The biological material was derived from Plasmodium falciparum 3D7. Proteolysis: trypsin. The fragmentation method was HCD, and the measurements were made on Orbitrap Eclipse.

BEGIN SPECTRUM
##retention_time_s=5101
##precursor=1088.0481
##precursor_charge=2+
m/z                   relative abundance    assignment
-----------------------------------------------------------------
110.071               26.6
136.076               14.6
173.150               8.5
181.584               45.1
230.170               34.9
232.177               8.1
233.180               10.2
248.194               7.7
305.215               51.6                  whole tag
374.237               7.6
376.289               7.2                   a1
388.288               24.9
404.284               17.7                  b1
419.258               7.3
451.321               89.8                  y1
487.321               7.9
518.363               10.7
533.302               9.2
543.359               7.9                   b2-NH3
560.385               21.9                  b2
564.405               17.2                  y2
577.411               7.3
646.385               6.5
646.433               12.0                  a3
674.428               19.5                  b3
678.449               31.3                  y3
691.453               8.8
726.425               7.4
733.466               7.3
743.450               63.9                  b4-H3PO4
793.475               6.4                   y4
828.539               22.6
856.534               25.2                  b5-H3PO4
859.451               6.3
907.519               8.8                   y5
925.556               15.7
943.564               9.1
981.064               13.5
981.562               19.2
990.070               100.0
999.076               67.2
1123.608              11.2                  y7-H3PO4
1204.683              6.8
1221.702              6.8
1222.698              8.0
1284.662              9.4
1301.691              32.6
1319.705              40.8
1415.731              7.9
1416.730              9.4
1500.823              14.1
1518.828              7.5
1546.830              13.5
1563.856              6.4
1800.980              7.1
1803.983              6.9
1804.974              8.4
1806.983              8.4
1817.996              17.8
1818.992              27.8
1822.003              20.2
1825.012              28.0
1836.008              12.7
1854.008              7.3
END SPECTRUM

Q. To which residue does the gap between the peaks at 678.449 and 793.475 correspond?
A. The gap amounts to 115.026; the matching residue is aspartate (D) at residue mass 115.027.

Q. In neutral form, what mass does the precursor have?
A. 2174.082 Da, i.e. (m/z − 1.00728) × 2.

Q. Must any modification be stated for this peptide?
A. Yes: a TMTpro tag on the N-terminus, phosphorylation on S4, phosphorylation on S6 and a TMTpro tag on K12.

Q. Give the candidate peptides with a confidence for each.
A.
* [TMTpro]-VRNS[Phospho]IS[Phospho]FNDNIK[TMTpro] - 99%

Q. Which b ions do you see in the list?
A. b1, b2 and b3.

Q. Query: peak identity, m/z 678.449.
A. m/z 678.449 is y3: the last 3 residues (NIK), charge 1+.